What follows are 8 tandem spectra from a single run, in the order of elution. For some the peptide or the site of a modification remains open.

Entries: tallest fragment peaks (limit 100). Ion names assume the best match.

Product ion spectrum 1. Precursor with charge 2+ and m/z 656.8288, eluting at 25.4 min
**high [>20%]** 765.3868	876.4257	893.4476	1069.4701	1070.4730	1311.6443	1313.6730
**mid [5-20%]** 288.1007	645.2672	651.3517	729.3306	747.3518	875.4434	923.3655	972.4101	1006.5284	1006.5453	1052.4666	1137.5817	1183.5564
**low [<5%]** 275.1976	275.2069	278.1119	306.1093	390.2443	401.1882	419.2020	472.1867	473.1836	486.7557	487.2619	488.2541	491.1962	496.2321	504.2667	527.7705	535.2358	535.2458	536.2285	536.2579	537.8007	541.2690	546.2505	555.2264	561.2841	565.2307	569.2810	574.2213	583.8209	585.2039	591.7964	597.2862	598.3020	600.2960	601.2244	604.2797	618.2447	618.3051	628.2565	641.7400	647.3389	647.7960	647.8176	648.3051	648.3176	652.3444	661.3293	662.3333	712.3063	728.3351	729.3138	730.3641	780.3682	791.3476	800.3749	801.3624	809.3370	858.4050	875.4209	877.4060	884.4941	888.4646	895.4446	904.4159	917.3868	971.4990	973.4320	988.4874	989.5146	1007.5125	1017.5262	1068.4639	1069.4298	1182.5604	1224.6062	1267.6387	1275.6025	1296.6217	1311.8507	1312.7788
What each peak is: y7 893.4476, y6 765.3868, y7-NH3 876.4257, y8 1006.5284, y9 1137.5817, y5 651.3517, y7-H2O 875.4434, b3-H2O 288.1007, b3 306.1093, precursor-NH3++ iso1 648.3176, y10 1224.6062, y2 275.2069, precursor-NH3++ 647.8176, y8-NH3 989.5146, b7-NH3 791.3476, y9++ 569.2810, b8-H2O 904.4159, a3 278.1119, b4 419.2020, b4-H2O 401.1882
Shortlist:
* SSMLQNFNDKK at M+1, probability 99%

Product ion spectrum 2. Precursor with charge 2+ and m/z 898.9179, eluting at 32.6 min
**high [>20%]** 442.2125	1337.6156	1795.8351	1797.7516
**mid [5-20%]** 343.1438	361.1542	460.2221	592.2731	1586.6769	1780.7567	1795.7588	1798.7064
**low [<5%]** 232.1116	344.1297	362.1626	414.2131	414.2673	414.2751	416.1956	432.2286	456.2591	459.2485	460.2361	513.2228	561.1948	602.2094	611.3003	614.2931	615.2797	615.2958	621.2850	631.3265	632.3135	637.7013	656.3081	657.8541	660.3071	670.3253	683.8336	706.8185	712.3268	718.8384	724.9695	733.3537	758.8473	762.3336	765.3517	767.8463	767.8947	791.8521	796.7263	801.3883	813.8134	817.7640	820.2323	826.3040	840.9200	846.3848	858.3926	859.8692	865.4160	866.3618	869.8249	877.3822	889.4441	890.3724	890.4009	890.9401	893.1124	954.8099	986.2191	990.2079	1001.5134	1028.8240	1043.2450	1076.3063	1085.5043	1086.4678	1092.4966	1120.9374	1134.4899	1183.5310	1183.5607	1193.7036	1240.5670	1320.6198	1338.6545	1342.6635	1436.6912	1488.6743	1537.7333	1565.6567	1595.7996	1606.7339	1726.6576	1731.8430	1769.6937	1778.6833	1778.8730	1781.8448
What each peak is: y13 1337.6156, b4-H2O 442.2125, b3-H2O 343.1438, b3 361.1542, b4 460.2221, y11++ 592.2731, y11 1183.5310, y14 1436.6912, y12 1240.5670, y14++ 718.8384, a4 432.2286, y13-H2O++ 660.3071, y10 1086.4678, precursor-NH3++ 890.4009, b6 614.2931, y4 414.2673, y15 1537.7333, y6 631.3265, a2 232.1116
Shortlist:
* C[Carbamidomethyl]VTVPGPPENN[Deamidated]GC[Carbamidomethyl]PIGK, probability 75%
* C[Carbamidomethyl]VTVPGPPEN[Deamidated]NGC[Carbamidomethyl]PIGK, probability 10%
* something unlisted, probability 15%

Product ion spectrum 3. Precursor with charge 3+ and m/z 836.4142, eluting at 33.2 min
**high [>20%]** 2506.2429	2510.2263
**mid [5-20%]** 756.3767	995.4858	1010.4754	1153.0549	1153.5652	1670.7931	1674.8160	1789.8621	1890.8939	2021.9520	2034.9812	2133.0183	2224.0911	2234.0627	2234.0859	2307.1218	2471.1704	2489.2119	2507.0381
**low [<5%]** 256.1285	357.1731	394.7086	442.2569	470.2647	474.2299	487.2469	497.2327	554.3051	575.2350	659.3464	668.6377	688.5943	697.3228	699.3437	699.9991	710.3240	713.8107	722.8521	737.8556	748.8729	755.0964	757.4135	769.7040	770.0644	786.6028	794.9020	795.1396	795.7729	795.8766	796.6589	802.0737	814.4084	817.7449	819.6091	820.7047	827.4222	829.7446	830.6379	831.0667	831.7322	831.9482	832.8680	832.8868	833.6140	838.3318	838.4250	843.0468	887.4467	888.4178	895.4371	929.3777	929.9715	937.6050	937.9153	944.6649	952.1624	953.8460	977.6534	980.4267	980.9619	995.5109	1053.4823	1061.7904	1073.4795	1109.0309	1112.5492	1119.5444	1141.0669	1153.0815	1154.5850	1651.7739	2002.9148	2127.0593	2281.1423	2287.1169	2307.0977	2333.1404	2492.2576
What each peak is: y16 1890.8939, y18 2133.0183, y14 1674.8160, y19 2234.0627, y20++ iso1 1153.5652, y17++ 1010.4754, y20++ 1153.0549, y15 1789.8621, y17-NH3 2002.9148, y20-H2O 2287.1169, y12++ 737.8556, b5-H2O 470.2647, y9 1112.5492, b4-H2O 357.1731, y15++ 895.4371, y19-NH3++ 1109.0309, b3-H2O 256.1285
Shortlist:
* TTATIQ[Deamidated]TDSIFTNNTDRDNHLK, probability 85%
* something unlisted, probability 15%

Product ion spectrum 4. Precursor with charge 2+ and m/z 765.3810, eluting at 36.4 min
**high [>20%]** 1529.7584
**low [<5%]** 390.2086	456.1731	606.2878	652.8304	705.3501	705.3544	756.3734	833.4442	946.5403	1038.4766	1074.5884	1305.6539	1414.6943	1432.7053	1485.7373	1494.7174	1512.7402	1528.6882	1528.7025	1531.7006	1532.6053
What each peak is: precursor 1529.7584, y12 1432.7053, precursor-H2O++ 756.3734, y7 833.4442, y6 705.3544, y5 606.2878, y3 390.2086, y11++ 652.8304, y12-H2O 1414.6943, y9 1074.5884, b4 456.1731, y8 946.5403
Shortlist:
* PQDDQLKVTDNTR, probability 90%

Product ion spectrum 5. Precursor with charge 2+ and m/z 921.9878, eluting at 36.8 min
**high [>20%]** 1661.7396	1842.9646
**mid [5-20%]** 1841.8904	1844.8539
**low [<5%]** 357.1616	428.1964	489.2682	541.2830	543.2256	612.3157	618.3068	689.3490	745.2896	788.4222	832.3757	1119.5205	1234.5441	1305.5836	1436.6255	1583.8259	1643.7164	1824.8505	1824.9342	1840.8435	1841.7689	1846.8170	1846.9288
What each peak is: precursor 1842.9646, b8 832.3757, b5-H2O 541.2830, y15 1583.8259
Shortlist:
* MKGLQ[Deamidated]SGENPDLIVNVK, probability 35%
* something unlisted, probability 65%

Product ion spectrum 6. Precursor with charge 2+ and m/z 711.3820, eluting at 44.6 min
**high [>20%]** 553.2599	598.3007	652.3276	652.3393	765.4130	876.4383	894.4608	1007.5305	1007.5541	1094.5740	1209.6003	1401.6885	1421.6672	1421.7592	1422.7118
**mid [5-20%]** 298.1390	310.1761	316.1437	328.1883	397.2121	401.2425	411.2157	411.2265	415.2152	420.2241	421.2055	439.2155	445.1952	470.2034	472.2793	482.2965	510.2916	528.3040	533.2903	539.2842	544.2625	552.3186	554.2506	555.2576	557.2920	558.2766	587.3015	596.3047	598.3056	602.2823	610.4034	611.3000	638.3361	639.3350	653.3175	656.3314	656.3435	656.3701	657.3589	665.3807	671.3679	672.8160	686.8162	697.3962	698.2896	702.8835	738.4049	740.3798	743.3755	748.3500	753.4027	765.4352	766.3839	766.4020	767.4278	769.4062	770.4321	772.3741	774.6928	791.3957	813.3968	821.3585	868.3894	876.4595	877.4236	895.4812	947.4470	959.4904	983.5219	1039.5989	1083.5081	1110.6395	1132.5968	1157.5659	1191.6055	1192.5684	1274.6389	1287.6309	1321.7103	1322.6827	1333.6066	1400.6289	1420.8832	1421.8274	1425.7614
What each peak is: y10 1209.6003, y7 894.4608, y4 553.2599, y6 765.4130, y9 1094.5740, y5 652.3276, precursor 1421.7592, y7-H2O 876.4383, y8 1007.5305, b5 528.3040, y2 310.1761, y11 1322.6827, b3 328.1883, b7 770.4321, b5-H2O 510.2916, b4 415.2152, y3-NH3 421.2055, b6-H2O 639.3350, y10-NH3 1192.5684, y10-H2O++ 596.3047, int. DSLQ[Deamidated] 445.1952, b4-H2O 397.2121, y3-H2O 420.2241, y10-H2O 1191.6055, y7-NH3++ 439.2155, y7-NH3 877.4236, y9-NH3++ 539.2842, b7-NH3 753.4027
Shortlist:
* VLDSLQ[Deamidated]LVDQYK, probability 90%

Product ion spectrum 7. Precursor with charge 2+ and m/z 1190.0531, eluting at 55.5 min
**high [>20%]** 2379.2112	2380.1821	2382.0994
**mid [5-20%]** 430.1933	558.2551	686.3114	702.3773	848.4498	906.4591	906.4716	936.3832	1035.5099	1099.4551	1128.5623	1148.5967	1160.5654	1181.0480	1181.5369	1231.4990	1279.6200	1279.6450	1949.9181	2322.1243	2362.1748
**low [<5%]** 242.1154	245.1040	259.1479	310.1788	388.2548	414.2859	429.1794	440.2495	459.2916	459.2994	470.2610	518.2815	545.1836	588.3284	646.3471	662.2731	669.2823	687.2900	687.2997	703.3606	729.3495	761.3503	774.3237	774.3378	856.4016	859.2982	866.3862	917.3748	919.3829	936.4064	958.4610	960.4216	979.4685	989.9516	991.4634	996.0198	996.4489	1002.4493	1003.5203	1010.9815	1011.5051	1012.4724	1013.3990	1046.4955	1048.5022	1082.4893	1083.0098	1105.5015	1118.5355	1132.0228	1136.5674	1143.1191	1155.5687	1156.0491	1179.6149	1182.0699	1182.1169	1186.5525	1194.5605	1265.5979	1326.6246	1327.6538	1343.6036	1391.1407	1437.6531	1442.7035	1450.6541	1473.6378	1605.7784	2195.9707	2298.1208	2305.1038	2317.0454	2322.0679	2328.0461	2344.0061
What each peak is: precursor-NH3++ 1181.5369, y9 1035.5099, b6 558.2551, y8 906.4716, y6 702.3773, y11 1279.6450, b11 1231.4990, b5 430.1933, y10 1148.5967, precursor-H2O++ 1181.0480, y16 1949.9181, y5 588.3284, b9-H2O 919.3829, b7-H2O 669.2823, y17++ 1010.9815, b13 1473.6378, y3 388.2548, b7 687.2900, y13 1605.7784, y12 1442.7035, b8 774.3237, y4 459.2916, y17-NH3++ 1002.4493, y18++ 1046.4955
Shortlist:
* TDAAAQQ[Deamidated]SYYMIEGFNEALQK, probability 80%
* TDAAAQQSYYMIEGFNEALQK at M+1, probability 10%

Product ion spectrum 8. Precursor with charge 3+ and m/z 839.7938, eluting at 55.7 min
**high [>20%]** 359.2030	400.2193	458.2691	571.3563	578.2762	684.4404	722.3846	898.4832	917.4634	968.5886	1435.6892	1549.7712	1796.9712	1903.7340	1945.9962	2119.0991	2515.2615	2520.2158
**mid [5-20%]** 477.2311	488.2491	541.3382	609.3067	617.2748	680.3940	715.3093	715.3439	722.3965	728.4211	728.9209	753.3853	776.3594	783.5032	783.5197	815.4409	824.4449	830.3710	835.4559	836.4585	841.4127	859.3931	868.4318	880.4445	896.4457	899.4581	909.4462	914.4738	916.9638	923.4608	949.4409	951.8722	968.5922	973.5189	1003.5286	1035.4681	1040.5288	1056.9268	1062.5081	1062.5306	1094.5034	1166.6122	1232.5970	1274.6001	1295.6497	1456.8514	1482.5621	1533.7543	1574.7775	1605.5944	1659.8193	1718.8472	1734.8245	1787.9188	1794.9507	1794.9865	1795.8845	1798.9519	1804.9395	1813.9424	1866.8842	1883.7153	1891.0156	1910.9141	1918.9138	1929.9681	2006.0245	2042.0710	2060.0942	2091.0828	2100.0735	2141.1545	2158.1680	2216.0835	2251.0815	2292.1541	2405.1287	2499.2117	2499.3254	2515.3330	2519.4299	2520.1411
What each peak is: y6 684.4404, y9 968.5886, y5 571.3563, y3 359.2030, b17++ 917.4634, y4 458.2691, y17++ 898.4832, b6 722.3846, b14 1549.7712, y7 783.5032, b10 1062.5306, b15-H2O 1659.8193, y13++ iso1 728.9209, b19 2060.0942, b16 1734.8245, y13++ 728.4211, y10++ 541.3382, b5 609.3067, int. PYNL 488.2491, b18-NH3 1929.9681, b19-H2O 2042.0710, y18-H2O 1891.0156, b20-H2O 2141.1545, y19-H2O++ 1003.5286
Shortlist:
* FKAFDLPN[Deamidated]GAPYNLQGVIIVPSR, probability 85%
* something unlisted, probability 15%

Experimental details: The sample under study is from Chryseobacterium nematophagum. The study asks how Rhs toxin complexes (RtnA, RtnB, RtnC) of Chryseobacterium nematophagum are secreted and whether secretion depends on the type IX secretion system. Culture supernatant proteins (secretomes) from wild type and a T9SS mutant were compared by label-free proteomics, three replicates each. Conditions of this sample: material: culture supernatant (secreted proteins); time: overnight culture; extract: TCA precipitation. The peptides come from proteins digested with trypsin. Instrument of acquisition: timsTOF HT.